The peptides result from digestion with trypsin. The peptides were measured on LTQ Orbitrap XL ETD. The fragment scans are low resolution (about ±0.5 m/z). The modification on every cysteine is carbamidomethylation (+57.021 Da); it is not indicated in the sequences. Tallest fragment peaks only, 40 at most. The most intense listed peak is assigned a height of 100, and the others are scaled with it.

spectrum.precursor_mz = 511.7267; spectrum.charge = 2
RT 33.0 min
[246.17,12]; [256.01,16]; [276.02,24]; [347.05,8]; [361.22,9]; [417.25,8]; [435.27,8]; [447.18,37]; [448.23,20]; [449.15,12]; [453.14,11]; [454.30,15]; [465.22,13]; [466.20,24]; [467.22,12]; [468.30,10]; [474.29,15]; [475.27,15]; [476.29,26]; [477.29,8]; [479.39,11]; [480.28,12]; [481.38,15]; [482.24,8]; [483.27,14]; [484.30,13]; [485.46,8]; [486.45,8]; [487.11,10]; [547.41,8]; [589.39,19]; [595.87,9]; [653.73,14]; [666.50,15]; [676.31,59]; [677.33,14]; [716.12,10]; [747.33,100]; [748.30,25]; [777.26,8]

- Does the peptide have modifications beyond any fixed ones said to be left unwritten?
  No, nothing to report.

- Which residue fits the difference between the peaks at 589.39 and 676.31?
  Between the peaks lies a gap of 86.92, matching serine (S), for which the residue mass is 87.03.

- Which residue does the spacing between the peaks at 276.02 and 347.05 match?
  The interval measures 71.03 and matches alanine (A), residue mass 71.04.

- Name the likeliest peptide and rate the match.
  DCASDIDVK - 99%

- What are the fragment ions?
  246.17 = y2, 276.02 = b2, 347.05 = b3, 361.22 = y3, 454.30 = y8²⁺, 474.29 = y4, 589.39 = y5, 676.31 = y6, 677.33 = y6 M+1, 747.33 = y7, 748.30 = y7 M+1, 777.26 = b7